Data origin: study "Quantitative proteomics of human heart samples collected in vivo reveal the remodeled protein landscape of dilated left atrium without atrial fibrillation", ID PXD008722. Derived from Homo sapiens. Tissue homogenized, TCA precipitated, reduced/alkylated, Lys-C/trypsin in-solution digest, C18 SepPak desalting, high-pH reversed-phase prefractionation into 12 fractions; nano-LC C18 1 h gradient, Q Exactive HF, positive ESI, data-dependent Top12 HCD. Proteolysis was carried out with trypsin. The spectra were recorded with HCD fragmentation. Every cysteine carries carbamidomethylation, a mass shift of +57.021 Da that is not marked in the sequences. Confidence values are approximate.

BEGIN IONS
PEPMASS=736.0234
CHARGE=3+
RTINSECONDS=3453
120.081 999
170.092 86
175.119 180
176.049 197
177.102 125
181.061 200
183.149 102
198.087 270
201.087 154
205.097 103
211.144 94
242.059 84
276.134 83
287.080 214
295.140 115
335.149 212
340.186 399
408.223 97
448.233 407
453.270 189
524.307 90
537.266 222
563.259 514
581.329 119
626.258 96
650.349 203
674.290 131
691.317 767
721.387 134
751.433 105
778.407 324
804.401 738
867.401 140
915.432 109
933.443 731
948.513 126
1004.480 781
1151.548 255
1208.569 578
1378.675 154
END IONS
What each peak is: [(120.081, "imm F"), (1004.480, "y8"), (691.317, "y5"), (804.401, "y6"), (933.443, "y7"), (1208.569, "y10"), (563.259, "y4"), (448.233, "y3"), (1151.548, "y9"), (335.149, "y2"), (175.119, "y1"), (201.087, "AE internal"), (1378.675, "y12"), (867.401, "b8-H2O"), (674.290, "y5-NH3"), (177.102, "GF-CO internal"), (915.432, "y7-H2O"), (205.097, "GF internal"), (626.258, "b5-H2O"), (276.134, "GFA internal")]
Suggested sequence: CQP(ox)LELAGLGFAELQDLCR [fair]
Observed mass: 2205.048 Da